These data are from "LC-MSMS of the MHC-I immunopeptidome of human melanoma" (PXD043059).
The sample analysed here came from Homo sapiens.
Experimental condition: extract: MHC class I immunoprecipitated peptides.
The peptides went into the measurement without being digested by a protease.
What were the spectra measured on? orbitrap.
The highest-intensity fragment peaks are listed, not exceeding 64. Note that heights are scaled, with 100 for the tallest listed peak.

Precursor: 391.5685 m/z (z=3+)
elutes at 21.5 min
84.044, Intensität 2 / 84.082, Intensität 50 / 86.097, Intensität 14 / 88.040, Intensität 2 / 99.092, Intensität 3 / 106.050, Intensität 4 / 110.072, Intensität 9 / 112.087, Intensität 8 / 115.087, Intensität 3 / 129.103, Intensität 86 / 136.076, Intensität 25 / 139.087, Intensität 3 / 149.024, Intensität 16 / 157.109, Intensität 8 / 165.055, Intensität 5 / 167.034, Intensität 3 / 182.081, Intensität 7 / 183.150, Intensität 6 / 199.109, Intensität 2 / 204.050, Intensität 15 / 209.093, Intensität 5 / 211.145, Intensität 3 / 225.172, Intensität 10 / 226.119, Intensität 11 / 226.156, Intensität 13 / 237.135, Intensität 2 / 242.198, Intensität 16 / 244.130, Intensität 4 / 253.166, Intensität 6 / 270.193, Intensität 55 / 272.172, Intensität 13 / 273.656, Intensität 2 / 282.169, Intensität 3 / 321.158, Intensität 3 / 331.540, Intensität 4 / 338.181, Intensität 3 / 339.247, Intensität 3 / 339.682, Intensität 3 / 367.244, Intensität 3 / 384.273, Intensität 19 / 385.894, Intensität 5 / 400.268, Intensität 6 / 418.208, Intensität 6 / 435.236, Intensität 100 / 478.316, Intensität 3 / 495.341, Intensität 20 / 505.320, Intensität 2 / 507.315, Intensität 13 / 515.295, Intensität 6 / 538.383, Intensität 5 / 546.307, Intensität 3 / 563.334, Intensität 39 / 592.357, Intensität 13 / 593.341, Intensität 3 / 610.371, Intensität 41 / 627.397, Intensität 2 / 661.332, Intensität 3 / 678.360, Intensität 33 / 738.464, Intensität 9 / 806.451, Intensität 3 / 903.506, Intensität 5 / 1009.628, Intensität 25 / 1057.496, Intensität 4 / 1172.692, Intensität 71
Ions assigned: y1 at 182.081; y2 at 338.181; y3 at 435.236; y4 at 563.334; y4 2+ at 282.169; y5 at 678.360; y5 2+ at 339.682; y6 at 806.451; y7 at 903.506; b2 at 270.193; b3 at 367.244; b4 at 495.341; b5 at 610.371; b6 at 738.464; y2-NH3 at 321.158; y3-NH3 at 418.208; y4-NH3 at 546.307; y4-NH3 2+ at 273.656; y5-NH3 at 661.332; b2-NH3 at 253.166; b4-NH3 at 478.316; b5-H2O at 592.357; b5-NH3 at 593.341; a2 at 242.198; a3 at 339.247; parent-NH3 3+ at 385.894; parent at 1172.692; int LP-CO at 183.150; int LP at 211.145; int PK at 226.156; int KD at 244.130; imm K-NH3 at 84.082; imm L/I at 86.097; imm D at 88.040; imm R-NH3 at 112.087; imm Y at 136.076
Proposed sequence: RLPKDKPRY
Assignment confidence: 99%
Elemental formula: C53H89N17O13
Calculated mass: 1171.6826 Da
From protein: Queuine tRNA-ribosyltransferase catalytic subunit 1 (QTRT1, Q9BXR0)
Stretches of unproven order: R1-L2